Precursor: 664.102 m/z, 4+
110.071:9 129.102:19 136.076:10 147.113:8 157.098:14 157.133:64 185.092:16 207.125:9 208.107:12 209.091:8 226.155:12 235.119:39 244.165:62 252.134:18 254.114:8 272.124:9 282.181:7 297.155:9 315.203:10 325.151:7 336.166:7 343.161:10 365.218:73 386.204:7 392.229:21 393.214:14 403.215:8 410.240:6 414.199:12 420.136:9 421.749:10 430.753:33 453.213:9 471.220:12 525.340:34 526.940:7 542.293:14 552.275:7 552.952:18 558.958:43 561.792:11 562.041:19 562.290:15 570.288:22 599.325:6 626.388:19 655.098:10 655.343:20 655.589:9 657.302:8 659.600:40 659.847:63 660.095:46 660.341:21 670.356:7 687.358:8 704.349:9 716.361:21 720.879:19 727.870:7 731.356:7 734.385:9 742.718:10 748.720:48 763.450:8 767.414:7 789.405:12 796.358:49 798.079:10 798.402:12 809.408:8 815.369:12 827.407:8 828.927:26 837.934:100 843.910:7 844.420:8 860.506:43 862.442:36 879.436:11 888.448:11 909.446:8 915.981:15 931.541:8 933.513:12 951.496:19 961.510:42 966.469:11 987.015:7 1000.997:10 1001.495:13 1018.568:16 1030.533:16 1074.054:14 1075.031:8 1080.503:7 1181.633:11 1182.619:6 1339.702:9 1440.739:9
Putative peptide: QPAIPSSAAGVPHTSAYSAPHTPLAPK
Estimated probability: 0.99
PTMs: none | Formula: C119H185N33O36 | Theoretical neutral mass: 2652.3660 Da | Bond coverage: 21 of 26 | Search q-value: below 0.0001 | Protein's organism: Akkermansia muciniphila | Observed mass: 2652.379 Da | Order taken from the database: Q1-A3, G10-V11, S15-A16, P23-L24
Ions assigned: H immonium 110.071; y1-H2O 129.102; Y immonium 136.076; y1 147.113; internal-GV 157.098; internal-PS 185.092; internal-PH-CO 207.125; b2-H2O 208.107; b2-NH3 209.091; y2-H2O 226.155; internal-PH 235.119; y2 244.165; internal-PSS-H2O 254.114; internal-PSS 272.124; internal-PAI 282.181; b3 297.155; y3 315.203; internal-PHT 336.166; internal-PSSA 343.161; b4-H2O 392.229; b4-NH3 393.214; b4 410.240; internal-PSSAA 414.199; y8-H2O++ 421.749; y8++ 430.753; internal-PSSAAG 471.220; y5 525.340; y16+++ 558.958; y6 626.388; internal-PHTSAY 657.302; precursor-H2O++++ 659.600; precursor-NH3++++ 659.847; precursor-NH3++++ M+1 660.095; precursor-NH3++++ M+2 660.341; y13++ 670.356; y21+++ 687.358; y22+++ 716.361; y14++ 720.879; b16-H2O++ 727.870; b8-H2O 734.385; y23+++ 748.720; y7 763.450; y15++ 789.405; b17-H2O++ 809.408; y16-H2O++ 828.927; y16++ 837.934; y8 860.506; b10-H2O 862.442; b19-H2O++ 888.448; y18++ 915.981; y9 931.541; y19++ 951.496; b11-H2O 961.510; y20++ 987.015; y10 1018.568; y21++ 1030.533; y22++ 1074.054; y11 1181.633; y13 1339.702; y14 1440.739

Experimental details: Sample source (organism): Akkermansia muciniphila ATCC BAA-835. Protein cleavage by trypsin. Fragmentation: HCD; instrument: Orbitrap Exploris 480.